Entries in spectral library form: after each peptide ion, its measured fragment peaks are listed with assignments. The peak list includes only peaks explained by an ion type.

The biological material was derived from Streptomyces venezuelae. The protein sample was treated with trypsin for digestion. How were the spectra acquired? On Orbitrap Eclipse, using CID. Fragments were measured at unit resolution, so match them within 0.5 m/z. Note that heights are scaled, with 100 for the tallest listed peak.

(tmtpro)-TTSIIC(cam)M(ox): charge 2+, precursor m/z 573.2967
166.1 3 "y1+"
308.1 8 "y2-H2O+"
326.1 62 "y2+"
439.2 27 "y3+"
440.0 1 "y3+ M+1"
552.3 2 "y4+"
564.3 6 "prec-H2O++"
707.5 33 "b4+"
820.6 100 "b5+"
980.6 33 "b6+"
981.5 1 "b6+ M+1"
Estimated probability: 0.85
Could also be: (tmtpro)-TTSILC(cam)M(ox) 0.15